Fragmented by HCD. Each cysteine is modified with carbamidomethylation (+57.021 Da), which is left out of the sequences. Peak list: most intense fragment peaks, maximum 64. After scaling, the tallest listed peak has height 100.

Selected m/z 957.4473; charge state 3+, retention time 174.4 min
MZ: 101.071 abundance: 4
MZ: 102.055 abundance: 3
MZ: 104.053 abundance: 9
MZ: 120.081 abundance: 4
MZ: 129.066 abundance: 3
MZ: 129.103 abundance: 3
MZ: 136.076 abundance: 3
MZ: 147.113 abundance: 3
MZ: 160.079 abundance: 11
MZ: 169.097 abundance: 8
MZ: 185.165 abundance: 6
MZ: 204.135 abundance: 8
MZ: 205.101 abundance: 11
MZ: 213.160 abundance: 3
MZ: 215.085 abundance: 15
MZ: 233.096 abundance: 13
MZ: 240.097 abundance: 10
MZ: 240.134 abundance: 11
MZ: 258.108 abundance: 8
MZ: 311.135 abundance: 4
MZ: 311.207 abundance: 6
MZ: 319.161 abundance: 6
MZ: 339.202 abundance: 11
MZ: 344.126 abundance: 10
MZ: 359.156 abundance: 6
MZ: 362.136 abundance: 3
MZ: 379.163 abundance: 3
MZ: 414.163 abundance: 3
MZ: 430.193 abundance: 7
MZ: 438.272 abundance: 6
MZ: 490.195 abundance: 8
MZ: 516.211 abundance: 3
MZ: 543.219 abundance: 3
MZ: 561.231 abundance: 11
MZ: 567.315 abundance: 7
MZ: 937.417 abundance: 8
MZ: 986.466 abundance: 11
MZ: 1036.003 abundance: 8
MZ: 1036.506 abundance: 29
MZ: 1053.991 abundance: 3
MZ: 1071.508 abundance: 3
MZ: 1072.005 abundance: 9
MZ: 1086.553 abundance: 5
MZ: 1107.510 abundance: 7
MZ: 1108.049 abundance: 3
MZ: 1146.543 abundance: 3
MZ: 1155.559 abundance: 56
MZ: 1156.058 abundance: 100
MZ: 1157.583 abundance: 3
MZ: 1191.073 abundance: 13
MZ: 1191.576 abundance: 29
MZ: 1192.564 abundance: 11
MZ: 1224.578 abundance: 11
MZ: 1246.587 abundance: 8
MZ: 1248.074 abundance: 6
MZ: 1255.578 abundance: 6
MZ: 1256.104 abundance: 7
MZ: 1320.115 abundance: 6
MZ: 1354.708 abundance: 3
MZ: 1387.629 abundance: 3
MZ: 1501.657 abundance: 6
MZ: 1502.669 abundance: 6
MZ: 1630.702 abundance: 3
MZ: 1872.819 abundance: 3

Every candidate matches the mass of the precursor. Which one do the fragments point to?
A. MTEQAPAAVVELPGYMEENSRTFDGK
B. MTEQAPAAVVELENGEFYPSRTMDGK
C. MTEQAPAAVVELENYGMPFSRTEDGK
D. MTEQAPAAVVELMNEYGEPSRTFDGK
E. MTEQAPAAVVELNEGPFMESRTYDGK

The answer is C. Ion types: b and y; matched: 14 for A, 16 for B, 18 for C, 15 for D and 15 for E.

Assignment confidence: 0.99
Marked peaks:
- 101.071: imm. Q
- 102.055: imm. E
- 104.053: imm. M
- 120.081: imm. F
- 129.103: y1-H2O
- 136.076: imm. Y
- 147.113: y1
- 169.097: int(AP)
- 204.135: y2
- 205.101: a2
- 215.085: b2-H2O
- 233.096: b2
- 240.097: int(EQ-H2O)
- 240.134: int(APA)
- 258.108: int(EQ)
- 319.161: y3
- 339.202: int(PAAV)
- 344.126: b3-H2O
- 359.156: int(TEQ)
- 362.136: b3
- 430.193: y4-H2O
- 438.272: int(PAAVV)
- 490.195: b4
- 543.219: b5-H2O
- 561.231: b5
- 567.315: int(PAAVVE)
- 986.466: y17²⁺
- 1036.003: y18²⁺
- 1036.506: y9
- 1071.508: y19²⁺
- 1146.543: y21-H2O²⁺
- 1155.559: y21²⁺
- 1156.058: y21²⁺ isotope
- 1191.073: y22²⁺
- 1191.576: y22²⁺ isotope
- 1224.578: y11
- 1246.587: y23-NH3²⁺
- 1387.629: y12
- 1501.657: y13
- 1502.669: y13 isotope
- 1630.702: y14
- 1872.819: y16